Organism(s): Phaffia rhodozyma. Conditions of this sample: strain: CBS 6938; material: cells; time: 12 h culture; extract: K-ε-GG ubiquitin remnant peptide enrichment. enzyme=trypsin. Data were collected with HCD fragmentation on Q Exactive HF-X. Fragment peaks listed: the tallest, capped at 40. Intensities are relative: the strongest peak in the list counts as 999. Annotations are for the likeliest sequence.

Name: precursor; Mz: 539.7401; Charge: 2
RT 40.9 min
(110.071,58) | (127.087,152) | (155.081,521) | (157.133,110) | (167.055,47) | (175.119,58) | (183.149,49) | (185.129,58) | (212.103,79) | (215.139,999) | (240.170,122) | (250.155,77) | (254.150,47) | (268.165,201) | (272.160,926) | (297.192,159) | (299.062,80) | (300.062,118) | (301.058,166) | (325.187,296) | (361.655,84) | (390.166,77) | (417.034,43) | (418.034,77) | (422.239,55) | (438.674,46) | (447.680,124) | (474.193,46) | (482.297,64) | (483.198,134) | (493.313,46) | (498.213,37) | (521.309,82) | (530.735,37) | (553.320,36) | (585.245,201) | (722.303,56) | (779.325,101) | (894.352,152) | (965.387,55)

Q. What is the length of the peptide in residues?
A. 9 residues.

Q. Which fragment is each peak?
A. 175.119 is y1 +R | 498.213 is y3 +C[+57.0215]Y | 585.245 is y4 +S | 722.303 is y5 +H | 361.655 is y5^2 | 779.325 is y6 +G | 390.166 is y6^2 | 894.352 is y7 +D | 447.680 is y7^2 | 965.387 is y8 +A | 483.198 is y8^2 | 185.129 is b2 +LA | 438.674 is y7-18^2 | 474.193 is y8-18^2 | 157.133 is a2 | 272.160 is a3 | 530.735 is prec-18^2 | 110.071 is imm. H

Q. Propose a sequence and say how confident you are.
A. LADGHSC[+57.0215]YR (0.99)

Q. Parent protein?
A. 40S ribosomal protein S6 (A0A0F7SYU1), residues 77 to 85.

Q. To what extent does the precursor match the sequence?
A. With a calculated m/z of 539.7404, the error comes to -0.5 ppm.

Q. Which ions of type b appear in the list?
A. b2.